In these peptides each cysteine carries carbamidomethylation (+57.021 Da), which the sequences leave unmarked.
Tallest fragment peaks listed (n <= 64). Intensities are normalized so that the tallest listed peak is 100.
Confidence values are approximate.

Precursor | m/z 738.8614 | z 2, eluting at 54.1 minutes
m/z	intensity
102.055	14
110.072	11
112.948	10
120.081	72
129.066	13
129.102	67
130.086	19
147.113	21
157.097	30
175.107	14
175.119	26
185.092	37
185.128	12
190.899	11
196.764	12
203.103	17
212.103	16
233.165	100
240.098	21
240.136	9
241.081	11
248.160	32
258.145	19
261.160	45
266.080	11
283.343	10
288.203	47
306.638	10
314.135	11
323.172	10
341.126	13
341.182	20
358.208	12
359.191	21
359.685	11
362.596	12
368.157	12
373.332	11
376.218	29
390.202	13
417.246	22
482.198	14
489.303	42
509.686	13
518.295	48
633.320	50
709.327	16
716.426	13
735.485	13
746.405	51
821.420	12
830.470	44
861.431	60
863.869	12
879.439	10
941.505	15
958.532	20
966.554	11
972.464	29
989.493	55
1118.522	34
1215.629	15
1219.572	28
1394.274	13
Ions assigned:
102.055  Imm-E
129.102  a2
157.097  b2
175.107  internal-TT-CO
175.119  y1
185.092  internal-TT-H2O
203.103  internal-TT
240.136  b3-H2O
258.145  b3
288.203  y2
341.182  b4-H2O
359.191  b4
417.246  y3
518.295  y4
633.320  y5
746.405  y6
861.431  y7
972.464  y8-NH3
989.493  y8
1118.522  y9
1219.572  y10
Likeliest peptide: GVTTEQDIDTEIR - 0.99
Monoisotopic mass: 1475.7104 Da | Error: -1.4 ppm | Share of listed intensity explained: 46% | Bond coverage: 11 of 12 | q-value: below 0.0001 | Protein: Double-strand break repair protein (mre11a, A0A8C4GTU0) | Residues: 491-503

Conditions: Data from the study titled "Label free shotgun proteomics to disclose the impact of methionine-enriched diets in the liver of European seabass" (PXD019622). The sample analysed here came from Dicentrarchus labrax. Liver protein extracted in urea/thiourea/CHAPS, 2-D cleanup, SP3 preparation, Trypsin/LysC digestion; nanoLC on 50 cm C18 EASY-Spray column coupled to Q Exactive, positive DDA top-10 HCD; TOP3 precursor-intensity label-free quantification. Sample details: material: liver; time: 85 days of feeding. Proteins were cut into peptides with trypsin. The spectra were recorded on Q Exactive.